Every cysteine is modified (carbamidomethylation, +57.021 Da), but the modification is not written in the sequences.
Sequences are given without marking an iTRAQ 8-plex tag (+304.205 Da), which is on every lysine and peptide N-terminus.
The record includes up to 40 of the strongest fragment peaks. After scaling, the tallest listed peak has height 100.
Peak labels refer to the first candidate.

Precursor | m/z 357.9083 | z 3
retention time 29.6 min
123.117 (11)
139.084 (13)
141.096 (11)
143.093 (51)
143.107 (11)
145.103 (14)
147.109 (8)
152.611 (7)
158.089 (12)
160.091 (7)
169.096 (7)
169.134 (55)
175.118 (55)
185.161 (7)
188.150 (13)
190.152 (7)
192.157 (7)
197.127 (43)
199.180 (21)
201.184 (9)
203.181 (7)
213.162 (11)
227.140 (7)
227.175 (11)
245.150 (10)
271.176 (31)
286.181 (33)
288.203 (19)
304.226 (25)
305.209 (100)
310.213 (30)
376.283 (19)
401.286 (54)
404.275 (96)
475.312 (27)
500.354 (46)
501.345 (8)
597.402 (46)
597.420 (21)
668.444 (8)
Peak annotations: {"175.118": "y1 +R", "288.203": "y2 +I", "401.286": "y3 +L", "500.354": "y4 +V", "597.402": "y5 +P", "668.444": "y6 +A", "404.275": "b1 +V", "475.312": "b2 +A", "271.176": "y2-NH3", "376.283": "a1", "169.096": "int. AP", "169.134": "int. PV-CO", "197.127": "int. PV", "199.180": "int. LI-CO", "227.175": "int. LI", "310.213": "int. PVL", "305.209": "cleaved tag"}
Assignment: VAPVLIR
How sure: very high
Formula: C43[13C]7H90N13[15N]O11 | Theoretical neutral mass: 1070.7119 Da | Intensity explained: 68% | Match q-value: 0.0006 | Observed mass: 1070.703 Da

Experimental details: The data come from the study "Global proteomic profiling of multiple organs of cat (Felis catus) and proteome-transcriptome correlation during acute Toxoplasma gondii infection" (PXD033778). Derived from Felis catus. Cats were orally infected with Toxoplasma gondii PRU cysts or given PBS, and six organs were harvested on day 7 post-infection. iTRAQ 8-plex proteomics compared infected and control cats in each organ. Experimental condition: time: 7 days post-infection. Proteins were subjected to digestion with trypsin. MS used: TripleTOF 5600.